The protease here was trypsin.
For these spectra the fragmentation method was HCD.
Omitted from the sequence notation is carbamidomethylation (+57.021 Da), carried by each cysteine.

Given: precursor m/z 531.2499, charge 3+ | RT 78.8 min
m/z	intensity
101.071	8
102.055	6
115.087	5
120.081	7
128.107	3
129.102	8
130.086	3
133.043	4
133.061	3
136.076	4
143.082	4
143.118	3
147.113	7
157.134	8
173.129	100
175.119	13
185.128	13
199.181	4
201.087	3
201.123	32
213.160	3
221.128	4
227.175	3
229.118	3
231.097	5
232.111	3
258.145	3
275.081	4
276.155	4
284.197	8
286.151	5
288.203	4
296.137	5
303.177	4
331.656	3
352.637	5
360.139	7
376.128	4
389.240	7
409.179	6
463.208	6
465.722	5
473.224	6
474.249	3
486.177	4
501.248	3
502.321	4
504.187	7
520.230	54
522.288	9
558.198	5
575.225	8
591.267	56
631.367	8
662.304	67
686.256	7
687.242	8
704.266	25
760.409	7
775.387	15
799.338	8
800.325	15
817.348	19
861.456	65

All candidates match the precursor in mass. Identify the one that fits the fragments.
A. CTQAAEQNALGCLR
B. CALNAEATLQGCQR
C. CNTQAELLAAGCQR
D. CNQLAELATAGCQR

C
Matched b and y fragment ions: 2 for A, 5 for B, 16 for C and 8 for D.

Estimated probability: 99%
Peaks accounted for: 101.071 immonium Q; 102.055 immonium E; 115.087 int. AA-CO; 133.043 a1; 143.082 int. AA; 157.134 int. LA-CO; 175.119 y1; 185.128 int. LA; 199.181 int. LL-CO; 201.087 int. AE; 227.175 int. LL; 232.111 y3++; 275.081 b2; 286.151 y2-NH3; 296.137 y5++; 303.177 y2; 331.656 y6++; 376.128 b3; 463.208 y3; 486.177 b4-H2O; 504.187 b4; 520.230 y4; 558.198 b5-NH3; 575.225 b5; 591.267 y5; 662.304 y6; 686.256 b6-H2O; 687.242 b6-NH3; 704.266 b6; 775.387 y7; 799.338 b7-H2O; 800.325 b7-NH3; 817.348 b7